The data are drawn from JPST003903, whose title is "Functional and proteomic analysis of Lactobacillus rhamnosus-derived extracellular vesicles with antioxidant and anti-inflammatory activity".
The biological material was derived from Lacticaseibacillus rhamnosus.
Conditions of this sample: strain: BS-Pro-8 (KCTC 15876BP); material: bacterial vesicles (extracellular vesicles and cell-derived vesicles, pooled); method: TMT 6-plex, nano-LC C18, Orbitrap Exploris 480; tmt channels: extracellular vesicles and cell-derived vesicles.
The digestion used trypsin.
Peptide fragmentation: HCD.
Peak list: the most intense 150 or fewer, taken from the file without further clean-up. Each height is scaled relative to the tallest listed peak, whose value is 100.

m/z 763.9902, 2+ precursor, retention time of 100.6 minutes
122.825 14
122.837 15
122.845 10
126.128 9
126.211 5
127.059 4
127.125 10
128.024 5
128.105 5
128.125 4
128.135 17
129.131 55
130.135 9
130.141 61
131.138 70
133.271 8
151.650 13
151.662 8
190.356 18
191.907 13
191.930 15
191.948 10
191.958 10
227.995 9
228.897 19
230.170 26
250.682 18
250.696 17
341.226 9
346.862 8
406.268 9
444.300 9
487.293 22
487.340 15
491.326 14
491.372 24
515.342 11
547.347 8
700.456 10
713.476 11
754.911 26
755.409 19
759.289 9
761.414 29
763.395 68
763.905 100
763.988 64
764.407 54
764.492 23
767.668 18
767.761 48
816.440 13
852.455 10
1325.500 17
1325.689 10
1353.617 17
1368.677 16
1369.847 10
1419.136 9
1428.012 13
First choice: (tmt)-ITAVVNPVQK(tmt)
P(correct): 90%
Alternative assignments: none close
Modifications: a TMT 6/10/11-plex tag on the N-terminus and a TMT 6/10/11-plex tag on K10 | Elemental formula: C64[13C]8H125N15[15N]2O18 | Error: +4.0 ppm | Explained intensity: 34% | From protein: GTPase HflX (hflX, A0AAP8J1B5) | Measured neutral mass: 1525.966 Da
Marked peaks:
| m/z | ion |
|---|---|
| 700.456 | y4 |
| 444.300 | b2 |
| 515.342 | b3 |
| 713.476 | b5 |
| 487.340 | a3 |
| 763.988 | prec^2 |
| 230.170 | cleaved tag |
| 126.128 | reporter ion |
| 127.125 | reporter ion |
| 128.125 | reporter ion |
| 128.135 | reporter ion |
| 129.131 | reporter ion |
| 130.135 | reporter ion |
| 130.141 | reporter ion |
| 131.138 | reporter ion |
| 764.492 | prec^2 isotope |